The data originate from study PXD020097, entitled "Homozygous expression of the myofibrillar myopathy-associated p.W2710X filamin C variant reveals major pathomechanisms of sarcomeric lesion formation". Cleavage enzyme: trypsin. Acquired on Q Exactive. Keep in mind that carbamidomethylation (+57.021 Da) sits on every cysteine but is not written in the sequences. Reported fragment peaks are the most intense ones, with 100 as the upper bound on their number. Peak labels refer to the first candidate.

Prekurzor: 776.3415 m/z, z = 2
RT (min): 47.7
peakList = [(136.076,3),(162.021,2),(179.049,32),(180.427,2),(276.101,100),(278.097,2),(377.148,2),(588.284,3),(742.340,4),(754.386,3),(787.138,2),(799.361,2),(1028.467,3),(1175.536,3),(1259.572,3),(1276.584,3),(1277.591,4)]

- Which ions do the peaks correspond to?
  136.08 -> Y immonium | 179.05 -> y1 | 276.10 -> y2 | 377.15 -> y3 | 742.34 -> b6 | 799.36 -> b7 | 1028.47 -> b9 | 1175.54 -> b10 | 1276.58 -> b11 | 1277.59 -> b11 M+1

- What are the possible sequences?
  KYESAYGTQFTPC (0.99)

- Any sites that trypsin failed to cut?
  Uncut after K1; total 1.

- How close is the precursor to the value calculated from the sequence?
  -1.7 ppm, based on a calculated m/z of 776.3428.

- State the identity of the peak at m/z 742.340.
  m/z 742.340 = b6; the first 6 residues (KYESAY), charge 1+.

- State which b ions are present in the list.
  b6, b7, b9, b10 and b11.